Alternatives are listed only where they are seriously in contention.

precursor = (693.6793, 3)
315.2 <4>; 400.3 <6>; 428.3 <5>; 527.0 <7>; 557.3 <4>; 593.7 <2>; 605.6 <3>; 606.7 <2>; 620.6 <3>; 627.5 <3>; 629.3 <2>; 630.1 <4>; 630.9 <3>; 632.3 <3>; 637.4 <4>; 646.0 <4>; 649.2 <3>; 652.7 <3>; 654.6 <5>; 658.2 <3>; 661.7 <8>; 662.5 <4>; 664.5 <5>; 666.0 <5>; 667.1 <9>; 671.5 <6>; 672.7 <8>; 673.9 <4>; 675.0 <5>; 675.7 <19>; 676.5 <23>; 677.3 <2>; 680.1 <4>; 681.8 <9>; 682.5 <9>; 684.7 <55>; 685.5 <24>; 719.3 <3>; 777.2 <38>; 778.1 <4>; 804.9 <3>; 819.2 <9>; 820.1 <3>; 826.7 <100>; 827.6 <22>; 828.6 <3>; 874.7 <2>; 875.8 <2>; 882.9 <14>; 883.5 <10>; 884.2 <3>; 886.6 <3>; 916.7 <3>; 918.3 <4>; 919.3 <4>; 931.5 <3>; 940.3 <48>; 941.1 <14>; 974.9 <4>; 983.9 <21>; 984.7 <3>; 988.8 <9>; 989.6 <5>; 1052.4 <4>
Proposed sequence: ISNIVDDEGTAIDPNKSYK
Match probability: 0.90
Lower-ranked matches: none close
Theoretical neutral mass: 2078.0168 Da; Bonds covered: 7 of 18; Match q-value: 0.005; Precursor neutral mass: 2078.016 Da; Residues the ladder does not order: E8-D13, P14-K19
Annotation:
| m/z | ion |
|---|---|
| 315.2 | b3 |
| 428.3 | b4 |
| 661.7 | y12(2+) |
| 672.7 | b13(2+) |
| 777.2 | y14(2+) |
| 826.7 | y15(2+) |
| 882.9 | y16(2+) |
| 940.3 | y17(2+) |
| 983.9 | y18(2+) |

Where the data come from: The study covers Bathymodiolus thermophilus and Bathymodiolus azoricus. Proteins were proteolysed with trypsin. Low-resolution MS/MS; allow 0.5 m/z on fragment masses.